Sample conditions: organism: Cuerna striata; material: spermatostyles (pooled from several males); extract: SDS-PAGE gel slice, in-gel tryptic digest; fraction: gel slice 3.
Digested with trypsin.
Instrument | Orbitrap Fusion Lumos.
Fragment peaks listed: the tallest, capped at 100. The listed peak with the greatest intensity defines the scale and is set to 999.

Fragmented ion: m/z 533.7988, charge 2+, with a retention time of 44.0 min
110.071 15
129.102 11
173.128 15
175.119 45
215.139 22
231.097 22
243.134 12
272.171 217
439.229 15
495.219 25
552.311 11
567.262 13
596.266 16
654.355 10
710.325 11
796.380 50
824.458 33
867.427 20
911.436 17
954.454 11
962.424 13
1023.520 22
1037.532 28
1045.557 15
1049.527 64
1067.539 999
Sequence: LEGIEVHAAK
Reliability: tentative, 60%
Could also be: another sequence or form, tentative, 40%
Observed mass: 1065.583 Da
Assigned peaks: 824.458 (y8), 215.139 (a2), 110.071 (Imm-H), 243.134 (b2), 129.102 (y1-H2O), 654.355 (y6)
Apparently also in the isolation window: SLTHLEDPR, charge 2, m/z 534.28; its peaks: 175.119 (y1), 272.171 (y2), 439.229 (b4), 552.311 (b5), 796.380 (b7), 867.427 (y7)